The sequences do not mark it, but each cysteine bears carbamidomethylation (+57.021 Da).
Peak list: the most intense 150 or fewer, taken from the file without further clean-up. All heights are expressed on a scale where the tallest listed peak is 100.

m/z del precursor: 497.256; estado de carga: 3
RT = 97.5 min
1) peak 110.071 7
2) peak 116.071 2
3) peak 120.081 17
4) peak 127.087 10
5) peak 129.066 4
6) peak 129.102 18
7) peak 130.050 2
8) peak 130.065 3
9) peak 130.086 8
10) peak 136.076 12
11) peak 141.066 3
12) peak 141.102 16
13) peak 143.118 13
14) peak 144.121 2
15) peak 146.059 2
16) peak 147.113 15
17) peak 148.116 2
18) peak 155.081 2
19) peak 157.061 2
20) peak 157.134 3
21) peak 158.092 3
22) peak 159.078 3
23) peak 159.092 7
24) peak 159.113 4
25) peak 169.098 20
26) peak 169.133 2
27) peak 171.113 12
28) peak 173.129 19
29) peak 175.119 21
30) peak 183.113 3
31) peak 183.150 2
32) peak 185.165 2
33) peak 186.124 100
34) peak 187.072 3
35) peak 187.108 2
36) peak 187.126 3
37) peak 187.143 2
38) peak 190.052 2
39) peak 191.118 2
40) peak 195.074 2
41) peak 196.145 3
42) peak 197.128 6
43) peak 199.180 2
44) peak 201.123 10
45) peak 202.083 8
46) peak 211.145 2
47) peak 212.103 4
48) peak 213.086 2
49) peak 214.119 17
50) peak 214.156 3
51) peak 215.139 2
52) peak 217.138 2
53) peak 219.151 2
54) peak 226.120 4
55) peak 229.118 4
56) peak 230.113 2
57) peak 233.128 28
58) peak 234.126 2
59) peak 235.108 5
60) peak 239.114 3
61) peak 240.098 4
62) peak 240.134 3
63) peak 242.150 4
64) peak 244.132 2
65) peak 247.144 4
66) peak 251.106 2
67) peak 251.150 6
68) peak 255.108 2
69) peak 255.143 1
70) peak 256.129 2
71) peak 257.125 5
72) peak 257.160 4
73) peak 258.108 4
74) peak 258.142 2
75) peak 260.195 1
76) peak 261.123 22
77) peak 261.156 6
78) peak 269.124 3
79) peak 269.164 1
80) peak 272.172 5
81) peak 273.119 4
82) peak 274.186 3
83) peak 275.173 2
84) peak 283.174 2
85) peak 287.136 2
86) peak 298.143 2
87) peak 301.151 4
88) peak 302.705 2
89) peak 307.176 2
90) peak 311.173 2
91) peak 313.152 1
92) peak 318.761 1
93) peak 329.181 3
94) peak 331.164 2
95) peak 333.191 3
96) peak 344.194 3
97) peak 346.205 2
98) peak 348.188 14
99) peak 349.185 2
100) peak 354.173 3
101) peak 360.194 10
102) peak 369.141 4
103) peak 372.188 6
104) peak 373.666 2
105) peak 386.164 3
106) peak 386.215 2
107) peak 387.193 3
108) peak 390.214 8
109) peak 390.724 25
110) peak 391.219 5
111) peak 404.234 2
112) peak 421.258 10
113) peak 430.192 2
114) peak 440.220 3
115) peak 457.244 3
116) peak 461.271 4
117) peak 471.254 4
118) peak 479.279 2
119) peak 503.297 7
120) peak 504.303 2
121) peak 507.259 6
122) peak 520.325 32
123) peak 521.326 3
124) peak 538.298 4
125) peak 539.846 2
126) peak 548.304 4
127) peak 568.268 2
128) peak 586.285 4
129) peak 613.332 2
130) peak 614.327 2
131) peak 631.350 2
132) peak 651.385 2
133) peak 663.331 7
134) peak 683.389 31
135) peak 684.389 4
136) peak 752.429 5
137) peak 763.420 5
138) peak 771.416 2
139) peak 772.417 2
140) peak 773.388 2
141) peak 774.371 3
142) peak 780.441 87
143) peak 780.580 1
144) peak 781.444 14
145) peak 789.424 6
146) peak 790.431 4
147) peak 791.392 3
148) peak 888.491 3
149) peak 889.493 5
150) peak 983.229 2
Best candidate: SLQQELQDSISNK
Est. probability: 0.90
Modifications: none; Elemental formula: C61H104N18O25; Share of listed intensity explained: 14%; Cleavages seen: 11 of 12; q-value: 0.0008; From protein: Myosin-11 (nmy-1, Q20641); Organism: Caenorhabditis elegans; Observed mass: 1488.746 Da; Order not fixed by the main ion series: S1-L2
Ions assigned:
129.10,y1-H2O
130.09,y1-NH3
147.11,y1
148.12,y1 isotope
173.13,a2
183.11,b2-H2O
201.12,b2
244.13,y2-NH3
261.16,y2
311.17,b3-H2O
329.18,b3
331.16,y3-NH3
348.19,y3
387.19,y7-H2O 2+
457.24,b4
461.27,y4
548.30,y5
568.27,b5-H2O
586.29,b5
663.33,y6
774.37,y7-NH3
791.39,y7
Probably mixed in: VASNVEVGTQLGWK, charge 3, m/z 496.60; its peaks: b2 171.11, y2 333.19, b4 372.19, y3 390.21, b5 471.25, y4 503.30, y7 789.42, y8 888.49

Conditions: Organisms in this study: Caenorhabditis elegans and Homo sapiens. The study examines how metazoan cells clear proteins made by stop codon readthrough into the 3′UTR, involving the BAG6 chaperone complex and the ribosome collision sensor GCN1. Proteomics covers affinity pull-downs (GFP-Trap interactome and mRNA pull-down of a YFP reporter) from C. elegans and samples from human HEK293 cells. Enzymatic digestion was performed using trypsin. Tandem mass spectra were obtained on Q Exactive HF by means of HCD fragmentation.